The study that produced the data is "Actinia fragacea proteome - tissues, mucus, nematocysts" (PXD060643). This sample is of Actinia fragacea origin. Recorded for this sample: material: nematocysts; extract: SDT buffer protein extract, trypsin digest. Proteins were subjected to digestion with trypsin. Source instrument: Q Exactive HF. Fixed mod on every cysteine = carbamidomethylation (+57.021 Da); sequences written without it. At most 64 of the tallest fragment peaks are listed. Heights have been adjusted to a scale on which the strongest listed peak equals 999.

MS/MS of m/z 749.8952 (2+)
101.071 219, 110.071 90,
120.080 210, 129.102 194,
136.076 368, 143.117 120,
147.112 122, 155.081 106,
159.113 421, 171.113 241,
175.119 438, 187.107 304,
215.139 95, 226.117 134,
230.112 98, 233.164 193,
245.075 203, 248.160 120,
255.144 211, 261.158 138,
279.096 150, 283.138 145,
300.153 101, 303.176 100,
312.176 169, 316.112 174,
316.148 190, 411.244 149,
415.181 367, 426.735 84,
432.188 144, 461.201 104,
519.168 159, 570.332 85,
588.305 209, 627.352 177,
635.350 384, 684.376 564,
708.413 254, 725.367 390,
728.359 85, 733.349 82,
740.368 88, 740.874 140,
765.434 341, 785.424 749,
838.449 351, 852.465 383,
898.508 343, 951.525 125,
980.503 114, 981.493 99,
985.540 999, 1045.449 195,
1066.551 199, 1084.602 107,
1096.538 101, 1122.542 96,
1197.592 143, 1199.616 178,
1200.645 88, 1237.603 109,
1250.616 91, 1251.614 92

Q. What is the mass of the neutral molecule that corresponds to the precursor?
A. First m/z − 1.00728, then × 2: 1497.776 Da.

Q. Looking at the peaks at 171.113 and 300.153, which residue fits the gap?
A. Gap 129.040: glutamate (E), residue mass 129.043.

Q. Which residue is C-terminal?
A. R (arginine).

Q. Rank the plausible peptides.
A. VAEDVSLTGGPAVQR (prob. 99%)

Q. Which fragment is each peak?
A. 175.119 is y1; 303.176 is y2; 570.332 is y5; 627.352 is y6; 684.376 is y7; 785.424 is y8; 898.508 is y9; 985.540 is y10; 1084.602 is y11; 171.113 is b2; 300.153 is b3; 415.181 is b4; 143.117 is a2; 226.117 is internal GPA; 283.138 is internal GGPA; 316.112 is internal AED; 101.071 is Imm-Q

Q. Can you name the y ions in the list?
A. y1, y2, y5, y6, y7, y8, y9, y10 and y11.

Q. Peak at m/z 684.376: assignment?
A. Peak at m/z 684.376, assigned y7: the last 7 residues (GGPAVQR), charge 1+.

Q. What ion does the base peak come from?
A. Peak at m/z 985.540, assigned y10: the last 10 residues (SLTGGPAVQR), charge 1+.

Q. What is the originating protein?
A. Protein sel-1 homolog 1-like (LOC116287554, A0A6P8H3A7, Actinia tenebrosa), residues 633 to 647.